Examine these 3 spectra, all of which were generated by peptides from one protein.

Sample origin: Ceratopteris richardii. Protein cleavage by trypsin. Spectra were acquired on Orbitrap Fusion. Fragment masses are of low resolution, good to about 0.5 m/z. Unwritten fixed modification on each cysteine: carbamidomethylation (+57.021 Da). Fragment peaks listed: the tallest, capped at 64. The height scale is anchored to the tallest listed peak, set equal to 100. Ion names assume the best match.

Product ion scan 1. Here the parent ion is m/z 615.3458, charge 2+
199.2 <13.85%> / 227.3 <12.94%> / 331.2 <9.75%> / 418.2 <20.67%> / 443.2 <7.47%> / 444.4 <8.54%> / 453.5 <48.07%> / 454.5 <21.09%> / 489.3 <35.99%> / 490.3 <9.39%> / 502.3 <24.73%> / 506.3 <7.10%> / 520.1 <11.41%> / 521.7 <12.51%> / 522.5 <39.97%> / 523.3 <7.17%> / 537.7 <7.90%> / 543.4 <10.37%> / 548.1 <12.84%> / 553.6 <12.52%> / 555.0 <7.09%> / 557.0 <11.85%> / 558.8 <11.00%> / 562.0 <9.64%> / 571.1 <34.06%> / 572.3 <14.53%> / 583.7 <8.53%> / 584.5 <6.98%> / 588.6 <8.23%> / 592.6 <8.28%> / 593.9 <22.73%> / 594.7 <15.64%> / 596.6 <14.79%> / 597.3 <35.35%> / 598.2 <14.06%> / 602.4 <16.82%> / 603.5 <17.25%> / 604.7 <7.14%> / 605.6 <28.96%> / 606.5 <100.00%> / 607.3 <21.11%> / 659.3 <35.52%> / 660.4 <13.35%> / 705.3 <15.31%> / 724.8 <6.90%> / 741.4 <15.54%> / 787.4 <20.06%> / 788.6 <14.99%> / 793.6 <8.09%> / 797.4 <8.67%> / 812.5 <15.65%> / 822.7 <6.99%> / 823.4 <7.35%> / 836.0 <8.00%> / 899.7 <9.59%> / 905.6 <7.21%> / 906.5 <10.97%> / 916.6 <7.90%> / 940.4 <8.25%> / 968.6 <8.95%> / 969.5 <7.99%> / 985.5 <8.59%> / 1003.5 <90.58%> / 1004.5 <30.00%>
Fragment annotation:
* 606.5 = parent-H2O²⁺
* 1003.5 = y10
* 489.3 = y5
* 659.3 = y7
* 1004.5 = y10+i
* 502.3 = y10²⁺
* 418.2 = y4
* 787.4 = y8
* 602.4 = y6
* 812.5 = b8
* 741.4 = b7
* 199.2 = a2
* 660.4 = y7+i
* 227.3 = b2
* 558.8 = y11²⁺
* 543.4 = a5
* 331.2 = y3
* 490.3 = y5+i
* 985.5 = y10-H2O
* 916.6 = y9
* 443.2 = b4
Best match: IISEQGIASGVR (confident)

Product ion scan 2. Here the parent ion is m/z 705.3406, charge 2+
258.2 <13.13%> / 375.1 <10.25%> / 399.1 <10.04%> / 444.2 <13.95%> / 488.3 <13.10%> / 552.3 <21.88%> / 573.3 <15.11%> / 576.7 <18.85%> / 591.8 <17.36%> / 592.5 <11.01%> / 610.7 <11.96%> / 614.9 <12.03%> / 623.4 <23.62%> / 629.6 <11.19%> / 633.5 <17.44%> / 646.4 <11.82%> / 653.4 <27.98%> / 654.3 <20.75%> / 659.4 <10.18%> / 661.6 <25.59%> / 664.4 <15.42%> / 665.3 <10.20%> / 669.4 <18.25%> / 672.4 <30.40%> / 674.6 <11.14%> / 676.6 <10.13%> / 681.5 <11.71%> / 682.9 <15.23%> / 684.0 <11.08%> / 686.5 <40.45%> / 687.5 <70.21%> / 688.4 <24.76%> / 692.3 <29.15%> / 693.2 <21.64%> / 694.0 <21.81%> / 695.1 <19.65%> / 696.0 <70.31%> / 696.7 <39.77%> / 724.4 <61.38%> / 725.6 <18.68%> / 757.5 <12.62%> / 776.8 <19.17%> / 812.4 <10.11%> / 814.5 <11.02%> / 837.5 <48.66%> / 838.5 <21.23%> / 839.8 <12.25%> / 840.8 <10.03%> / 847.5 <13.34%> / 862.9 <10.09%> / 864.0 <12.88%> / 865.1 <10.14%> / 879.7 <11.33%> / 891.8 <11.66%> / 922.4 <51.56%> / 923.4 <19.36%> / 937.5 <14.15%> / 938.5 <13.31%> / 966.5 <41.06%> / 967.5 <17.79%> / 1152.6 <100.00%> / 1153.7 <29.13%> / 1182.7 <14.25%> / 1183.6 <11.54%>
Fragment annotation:
* 1152.6 = y9
* 696.0 = parent-H2O²⁺
* 724.4 = y6
* 837.5 = y7
* 966.5 = y8
* 686.5 = b5
* 1153.7 = y9+i
* 653.4 = y5
* 552.3 = y4
* 838.5 = y7+i
* 967.5 = y8+i
* 573.3 = b4
* 444.2 = b3
* 258.2 = b2
* 757.5 = b6
Best match: WAWELATEEFK (confident)

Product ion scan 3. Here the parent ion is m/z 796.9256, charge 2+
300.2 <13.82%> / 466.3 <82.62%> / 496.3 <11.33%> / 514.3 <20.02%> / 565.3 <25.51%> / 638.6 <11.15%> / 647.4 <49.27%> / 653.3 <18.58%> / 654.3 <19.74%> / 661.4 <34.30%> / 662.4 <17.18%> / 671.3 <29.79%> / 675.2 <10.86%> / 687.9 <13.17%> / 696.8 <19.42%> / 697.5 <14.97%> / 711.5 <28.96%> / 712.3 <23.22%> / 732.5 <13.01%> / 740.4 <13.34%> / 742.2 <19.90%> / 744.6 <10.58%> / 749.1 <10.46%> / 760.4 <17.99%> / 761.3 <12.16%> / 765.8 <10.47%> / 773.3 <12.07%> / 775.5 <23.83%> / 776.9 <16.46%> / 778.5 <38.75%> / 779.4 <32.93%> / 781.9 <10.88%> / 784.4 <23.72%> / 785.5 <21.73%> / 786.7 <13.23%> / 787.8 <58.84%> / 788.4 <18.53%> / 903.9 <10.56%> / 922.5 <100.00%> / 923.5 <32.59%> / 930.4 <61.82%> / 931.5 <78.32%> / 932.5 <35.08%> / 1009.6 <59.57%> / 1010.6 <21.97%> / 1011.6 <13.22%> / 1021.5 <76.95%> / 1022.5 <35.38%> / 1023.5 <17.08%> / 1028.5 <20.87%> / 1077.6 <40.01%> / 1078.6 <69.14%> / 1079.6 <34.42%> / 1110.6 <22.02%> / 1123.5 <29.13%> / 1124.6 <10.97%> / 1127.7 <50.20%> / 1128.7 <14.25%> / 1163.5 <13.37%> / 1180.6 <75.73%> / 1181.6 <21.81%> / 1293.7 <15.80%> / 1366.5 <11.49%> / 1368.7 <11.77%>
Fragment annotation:
* 922.5 = y8
* 466.3 = y4
* 1180.6 = y11
* 1009.6 = y9
* 787.8 = parent-H2O²⁺
* 1127.7 = b11
* 647.4 = y12²⁺
* 923.5 = y8+i
* 671.3 = b7
* 1123.5 = y10
* 565.3 = y5
* 712.3 = y6
* 1110.6 = b11-NH3
* 1181.6 = y11+i
* 1028.5 = b10
* 654.3 = b7-NH3
* 696.8 = y13²⁺
* 653.3 = b7-H2O
* 1293.7 = y12
* 1128.7 = b11+i
* 300.2 = b3
* 1124.6 = y10+i
Best match: AEVLGNSPLFVGSFR (confident)

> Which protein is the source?
Probable alanine--tRNA ligase, chloroplastic (KP509_20G012400, A0A8T2SG54).

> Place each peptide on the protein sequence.
WAWELATEEFK (216-226), IISEQGIASGVR (806-817), AEVLGNSPLFVGSFR (882-896).

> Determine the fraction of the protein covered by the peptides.
38/1007 residues (4%).